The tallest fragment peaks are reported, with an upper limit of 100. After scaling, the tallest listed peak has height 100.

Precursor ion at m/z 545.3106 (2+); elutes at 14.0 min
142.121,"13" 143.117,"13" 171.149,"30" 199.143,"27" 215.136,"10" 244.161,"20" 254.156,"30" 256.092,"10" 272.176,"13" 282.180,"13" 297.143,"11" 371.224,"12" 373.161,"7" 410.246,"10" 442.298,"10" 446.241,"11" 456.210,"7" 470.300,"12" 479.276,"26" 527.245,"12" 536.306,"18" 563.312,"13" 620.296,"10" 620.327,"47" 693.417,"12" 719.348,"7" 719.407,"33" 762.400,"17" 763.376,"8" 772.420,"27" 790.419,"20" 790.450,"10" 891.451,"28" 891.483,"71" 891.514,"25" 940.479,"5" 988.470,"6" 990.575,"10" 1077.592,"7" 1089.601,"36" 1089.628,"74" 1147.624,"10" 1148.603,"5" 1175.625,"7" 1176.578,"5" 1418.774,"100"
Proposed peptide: VVTAVGSEVTK (very high, 99%)
Elemental formula: C47H84N12O17
Monoisotopic mass: 1088.6077 Da
Precursor mass error: -1.0 ppm
Explained intensity: 37%
Backbone bonds with an ion: 5 of 10
Cleavage: one end was not made by the enzyme
Matched peaks: {"171.149": "a2", "199.143": "b2", "282.180": "b3-H2O", "371.224": "b4", "446.241": "y9^2", "470.300": "b5", "536.306": "parent-H2O^2", "563.312": "y5", "620.327": "y6", "719.407": "y7", "772.420": "y8-H2O", "790.419": "y8", "891.483": "y9"}

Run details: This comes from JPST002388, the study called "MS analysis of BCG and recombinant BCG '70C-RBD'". Sauton medium cultures; culture filtrate and cell lysate separated by SDS-PAGE; 40 and 60 kDa bands excised, reduced, alkylated, in-gel trypsin digestion; nanoLC on TripleTOF 5600+ in data-dependent mode. Experimental condition: organism: Mycobacterium bovis BCG; medium: Sauton medium; extract: SDS-PAGE gel band, in-gel trypsin digest. The digesting enzyme was trypsin. The instrument was TripleTOF 5600.